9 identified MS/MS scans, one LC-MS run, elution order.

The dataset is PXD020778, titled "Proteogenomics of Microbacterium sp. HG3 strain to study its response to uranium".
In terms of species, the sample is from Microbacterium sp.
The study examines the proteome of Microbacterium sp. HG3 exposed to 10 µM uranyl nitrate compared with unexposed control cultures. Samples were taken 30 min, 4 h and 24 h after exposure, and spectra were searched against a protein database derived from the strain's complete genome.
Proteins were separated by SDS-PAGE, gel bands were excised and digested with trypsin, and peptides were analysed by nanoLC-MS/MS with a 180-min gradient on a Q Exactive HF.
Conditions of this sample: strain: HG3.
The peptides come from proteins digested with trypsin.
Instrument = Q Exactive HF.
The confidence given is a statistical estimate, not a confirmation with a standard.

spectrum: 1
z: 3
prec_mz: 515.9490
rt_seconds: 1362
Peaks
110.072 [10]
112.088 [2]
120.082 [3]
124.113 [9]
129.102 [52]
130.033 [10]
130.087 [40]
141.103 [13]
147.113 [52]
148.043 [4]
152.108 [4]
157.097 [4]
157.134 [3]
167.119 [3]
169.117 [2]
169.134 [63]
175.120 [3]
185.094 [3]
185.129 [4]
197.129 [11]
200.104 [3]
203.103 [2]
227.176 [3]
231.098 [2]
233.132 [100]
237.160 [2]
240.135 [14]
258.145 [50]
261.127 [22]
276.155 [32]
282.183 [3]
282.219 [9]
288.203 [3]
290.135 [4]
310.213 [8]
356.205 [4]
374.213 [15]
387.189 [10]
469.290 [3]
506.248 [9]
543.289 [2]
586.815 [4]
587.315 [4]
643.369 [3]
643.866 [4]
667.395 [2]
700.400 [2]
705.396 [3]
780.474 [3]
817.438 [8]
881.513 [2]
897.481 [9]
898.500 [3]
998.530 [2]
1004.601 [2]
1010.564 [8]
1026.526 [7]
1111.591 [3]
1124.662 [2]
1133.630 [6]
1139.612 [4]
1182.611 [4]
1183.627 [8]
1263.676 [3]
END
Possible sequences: {"M[+15.9949]LIAQRPTLTEEK": "99%"}
Modified residues: oxidation on M1; Precursor mass error: +1.3 ppm; Share of listed intensity explained: 65%; Stretches of unproven order: M1-L2, A4-R6, P7-L9
Interpreted peaks:
mz,ion
112.088,imm. R-NH3
129.102,y1-H2O+
130.087,y1-NH3+
147.113,y1+
157.134,IA-CO internal
185.129,IA internal
197.129,b2-CH4SO+
200.104,AQ internal
203.103,y3++
227.176,LI internal
231.098,TE internal
233.132,a2+
258.145,y2-H2O+
261.127,b2+
276.155,y2+
310.213,b3-CH4SO+
356.205,b3-H2O+
374.213,b3+
387.189,y3-H2O+
469.290,IAQR internal
506.248,y4+
586.815,y10++
587.315,y10++ isotope
643.369,y11++
643.866,y11++ isotope
817.438,y7+

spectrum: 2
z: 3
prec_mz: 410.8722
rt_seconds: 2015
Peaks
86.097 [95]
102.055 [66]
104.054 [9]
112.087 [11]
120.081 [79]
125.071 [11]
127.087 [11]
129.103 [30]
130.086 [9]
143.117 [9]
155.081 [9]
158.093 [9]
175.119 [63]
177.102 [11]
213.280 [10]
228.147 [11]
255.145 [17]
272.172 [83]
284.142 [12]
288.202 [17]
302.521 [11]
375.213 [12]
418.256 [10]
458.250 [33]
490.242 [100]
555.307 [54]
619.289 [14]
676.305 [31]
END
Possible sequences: {"RAFDEGPWPR": "99%"}
Modified residues: none; Precursor mass error: +0.5 ppm; Share of listed intensity explained: 73%; Stretches of unproven order: R1-A2
Interpreted peaks:
mz,ion
102.055,imm. E
112.087,imm. R-NH3
120.081,imm. F
127.087,GP-CO internal
155.081,GP internal
158.093,y1-NH3+
175.119,y1+
228.147,b2+
255.145,y2-NH3+
272.172,y2+
284.142,PW internal
375.213,b3+
458.250,y3+
490.242,b4+
555.307,y4+
619.289,b5+
676.305,b6+

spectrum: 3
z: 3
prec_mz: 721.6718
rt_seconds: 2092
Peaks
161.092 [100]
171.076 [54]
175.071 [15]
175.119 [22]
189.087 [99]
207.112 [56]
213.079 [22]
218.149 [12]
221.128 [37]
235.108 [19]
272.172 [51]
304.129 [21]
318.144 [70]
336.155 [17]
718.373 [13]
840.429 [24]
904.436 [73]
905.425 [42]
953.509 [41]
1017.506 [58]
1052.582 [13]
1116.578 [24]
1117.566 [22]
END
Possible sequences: {"STFSSSEGTYVLGEGM[+15.9949]KNPR": "90%"}
Modified residues: oxidation on M16; Precursor mass error: -0.7 ppm; Share of listed intensity explained: 83%; Stretches of unproven order: S1-T2, S4-Y10, G13-E14, G15-N18
Interpreted peaks:
mz,ion
161.092,a2+
171.076,b2-H2O+
175.071,SS internal
175.119,y1+
189.087,b2+
207.112,FS-CO internal
235.108,FS internal
272.172,y2+
318.144,b3-H2O+
336.155,b3+
718.373,y6+
840.429,y8-CH4SO+
904.436,y8+
905.425,y17-H2O++
1017.506,y9+
1052.582,y10-CH4SO+
1116.578,y10+

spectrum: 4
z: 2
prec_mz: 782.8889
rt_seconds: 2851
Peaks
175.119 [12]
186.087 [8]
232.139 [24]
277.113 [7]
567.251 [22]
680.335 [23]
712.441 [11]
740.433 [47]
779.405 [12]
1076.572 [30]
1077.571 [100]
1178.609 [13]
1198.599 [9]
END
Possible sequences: {"SDGQTPTVVIGYDGR": "90%"}
Modified residues: none; Precursor mass error: +6.6 ppm; Share of listed intensity explained: 38%; Stretches of unproven order: S1-T5, P6-V8, G11-D13
Interpreted peaks:
mz,ion
175.119,y1+
232.139,y2+
567.251,y5+
680.335,y6+
779.405,y7+
1076.572,y10+

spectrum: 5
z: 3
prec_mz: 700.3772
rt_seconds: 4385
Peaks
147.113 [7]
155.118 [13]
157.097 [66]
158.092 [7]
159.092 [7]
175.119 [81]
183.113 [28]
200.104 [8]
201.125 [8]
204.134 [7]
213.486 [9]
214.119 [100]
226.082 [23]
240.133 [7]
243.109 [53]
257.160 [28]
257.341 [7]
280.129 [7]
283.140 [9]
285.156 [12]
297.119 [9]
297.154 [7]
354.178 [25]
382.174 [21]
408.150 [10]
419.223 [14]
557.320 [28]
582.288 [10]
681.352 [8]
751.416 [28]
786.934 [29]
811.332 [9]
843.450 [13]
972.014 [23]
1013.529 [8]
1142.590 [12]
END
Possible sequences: {"GVGANQATLQEGLFRPWVR": "90%"}
Modified residues: none; Precursor mass error: +1.2 ppm; Share of listed intensity explained: 66%; Stretches of unproven order: G1-V2, N5-Q6, T8-R15, P16-V18
Interpreted peaks:
mz,ion
157.097,b2+
158.092,y1-NH3+
159.092,imm. W
175.119,y1+
200.104,QA internal
214.119,b3+
243.109,NQ internal
257.160,y2-NH3+
285.156,b4+
382.174,b5-NH3+
557.320,y4+
751.416,y12++
786.934,y13++
972.014,y17++

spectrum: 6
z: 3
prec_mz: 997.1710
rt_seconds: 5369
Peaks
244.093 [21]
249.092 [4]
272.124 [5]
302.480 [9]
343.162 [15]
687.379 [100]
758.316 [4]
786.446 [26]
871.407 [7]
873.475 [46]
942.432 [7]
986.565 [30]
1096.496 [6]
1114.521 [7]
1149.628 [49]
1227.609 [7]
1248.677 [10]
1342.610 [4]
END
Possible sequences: {"TM[+15.9949]AATHELATALDGVDQVYLSVPSQSLR": "90%"}
Modified residues: oxidation on M2; Precursor mass error: +1.6 ppm; Share of listed intensity explained: 98%; Stretches of unproven order: T1-M2, A3-E7, T10-A11, G14-Q17, P23-R28
Interpreted peaks:
mz,ion
244.093,DQ internal
249.092,b2+
272.124,DGV internal
343.162,VDQ internal
687.379,y6+
758.316,b7+
786.446,y7+
871.407,b8+
873.475,y8+
942.432,b9+
986.565,y9+
1096.496,b11-H2O+
1114.521,b11+
1149.628,y10+
1227.609,b12+
1248.677,y11+
1342.610,b13+

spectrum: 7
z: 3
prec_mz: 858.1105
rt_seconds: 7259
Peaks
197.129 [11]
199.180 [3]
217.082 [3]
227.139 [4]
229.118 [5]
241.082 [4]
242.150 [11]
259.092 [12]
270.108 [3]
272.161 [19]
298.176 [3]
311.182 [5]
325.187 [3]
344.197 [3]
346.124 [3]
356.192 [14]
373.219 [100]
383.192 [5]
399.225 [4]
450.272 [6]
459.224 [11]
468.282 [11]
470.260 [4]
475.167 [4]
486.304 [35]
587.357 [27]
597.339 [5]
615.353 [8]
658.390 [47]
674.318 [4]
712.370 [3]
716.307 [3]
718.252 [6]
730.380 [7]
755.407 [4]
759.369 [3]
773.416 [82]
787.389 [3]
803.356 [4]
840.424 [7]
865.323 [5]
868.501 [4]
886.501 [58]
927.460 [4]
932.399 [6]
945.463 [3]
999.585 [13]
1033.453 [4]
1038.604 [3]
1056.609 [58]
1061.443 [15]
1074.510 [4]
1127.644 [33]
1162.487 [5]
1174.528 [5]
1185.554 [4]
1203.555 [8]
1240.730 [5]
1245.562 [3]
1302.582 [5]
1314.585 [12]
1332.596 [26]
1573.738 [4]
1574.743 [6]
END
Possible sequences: {"VATPVFDGASEEEIAGLLDATIPTR": "99%"}
Modified residues: none; Precursor mass error: +1.1 ppm; Share of listed intensity explained: 87%; Stretches of unproven order: V1-T3, P4-V5, G8-S10, P23-R25
Interpreted peaks:
mz,ion
197.129,PV internal
217.082,SE internal
229.118,LD internal
241.082,EE-H2O internal
242.150,IAG internal
259.092,EE internal
272.161,b3+
298.176,TPV internal
344.197,PVF internal
346.124,SEE internal
356.192,y3-NH3+
373.219,y3+
399.225,GLLD internal
450.272,b5-H2O+
459.224,PVFD internal
468.282,b5+
475.167,SEEE internal
486.304,y4+
587.357,y5+
597.339,b6-H2O+
615.353,b6+
658.390,y6+
712.370,b7-H2O+
730.380,b7+
755.407,y7-H2O+
773.416,y7+
840.424,b9-H2O+
886.501,y8+
927.460,b10-H2O+
945.463,b10+
999.585,y9+
1038.604,y10-H2O+
1056.609,y10+
1074.510,b11+
1127.644,y11+
1185.554,b12-H2O+
1203.555,b12+
1240.730,y12+
1314.585,b13-H2O+
1332.596,b13+
1573.738,b16+
1574.743,b16+ isotope

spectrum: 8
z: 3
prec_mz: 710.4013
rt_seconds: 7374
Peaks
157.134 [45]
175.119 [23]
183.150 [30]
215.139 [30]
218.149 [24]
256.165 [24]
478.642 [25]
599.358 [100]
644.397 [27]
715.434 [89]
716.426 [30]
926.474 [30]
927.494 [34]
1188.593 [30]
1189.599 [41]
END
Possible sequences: {"RIDLTPTEFDLLAALLEAK": "90%"}
Modified residues: none; Precursor mass error: +1.9 ppm; Share of listed intensity explained: 46%; Stretches of unproven order: R1-D10, A14-E17, A18-K19
Interpreted peaks:
mz,ion
215.139,LT internal
218.149,y2+
256.165,LAA internal
644.397,y6+
715.434,y7+
1188.593,b10+
1189.599,b10+ isotope

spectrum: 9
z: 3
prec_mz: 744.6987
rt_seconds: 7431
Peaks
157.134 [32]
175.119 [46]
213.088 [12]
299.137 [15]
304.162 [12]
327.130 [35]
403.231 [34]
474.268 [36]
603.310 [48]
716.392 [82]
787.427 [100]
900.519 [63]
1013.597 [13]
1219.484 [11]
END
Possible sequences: {"ESGAEDSELETALLAIEAVER": "90%"}
Modified residues: none; Precursor mass error: -2.8 ppm; Share of listed intensity explained: 89%; Stretches of unproven order: E1-A12
Interpreted peaks:
mz,ion
175.119,y1+
304.162,y2+
327.130,b4-H2O+
403.231,y3+
474.268,y4+
603.310,y5+
716.392,y6+
787.427,y7+
900.519,y8+
1013.597,y9+
1219.484,b12+